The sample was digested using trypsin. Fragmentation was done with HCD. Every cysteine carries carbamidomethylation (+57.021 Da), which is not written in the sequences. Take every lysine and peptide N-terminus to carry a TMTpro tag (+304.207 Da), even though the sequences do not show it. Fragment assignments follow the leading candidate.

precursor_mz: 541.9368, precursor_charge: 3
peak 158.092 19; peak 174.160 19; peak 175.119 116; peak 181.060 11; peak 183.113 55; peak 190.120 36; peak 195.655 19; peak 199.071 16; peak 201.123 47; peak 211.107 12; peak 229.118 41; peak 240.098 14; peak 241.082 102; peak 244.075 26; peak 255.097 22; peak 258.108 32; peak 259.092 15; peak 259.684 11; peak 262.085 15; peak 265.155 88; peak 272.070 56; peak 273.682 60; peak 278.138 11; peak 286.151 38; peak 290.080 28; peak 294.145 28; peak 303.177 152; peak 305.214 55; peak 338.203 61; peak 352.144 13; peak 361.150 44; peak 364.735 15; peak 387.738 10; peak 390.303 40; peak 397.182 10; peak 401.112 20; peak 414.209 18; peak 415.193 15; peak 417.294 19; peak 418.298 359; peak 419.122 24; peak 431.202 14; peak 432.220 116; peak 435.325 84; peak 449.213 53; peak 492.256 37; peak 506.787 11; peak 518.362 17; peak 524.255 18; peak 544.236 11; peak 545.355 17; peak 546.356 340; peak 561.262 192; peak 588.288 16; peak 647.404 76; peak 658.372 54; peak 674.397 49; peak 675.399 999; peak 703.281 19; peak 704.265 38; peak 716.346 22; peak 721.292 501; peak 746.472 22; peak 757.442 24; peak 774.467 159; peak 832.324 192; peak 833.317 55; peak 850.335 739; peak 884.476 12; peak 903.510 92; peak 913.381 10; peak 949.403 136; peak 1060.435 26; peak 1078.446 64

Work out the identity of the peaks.
175.119,y1
303.177,y2
432.220,y3
561.262,y4
721.292,y5
361.150,y5^2+
850.335,y6
949.403,y7
1078.446,y8
418.298,b1
546.356,b2
675.399,b3
774.467,b4
903.510,b5
158.092,y1-NH3
286.151,y2-NH3
414.209,y3-H2O
415.193,y3-NH3
544.236,y4-NH3
703.281,y5-H2O
704.265,y5-NH3
352.144,y5-H2O^2+
832.324,y6-H2O
1060.435,y8-H2O
658.372,b3-NH3
757.442,b4-NH3
390.303,a1
518.362,a2
647.404,a3
746.472,a4
201.123,int EV-CO
211.107,int EV-H2O
229.118,int EV
240.098,int QE-H2O
241.082,int EE-H2O
258.108,int QE
259.092,int EE
262.085,int EC-CO
272.070,int EC-H2O
290.080,int EC
401.112,int ECE-H2O
419.122,int ECE
305.214,intact tag

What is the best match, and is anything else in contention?
#1 LQEVECEEQR (99%)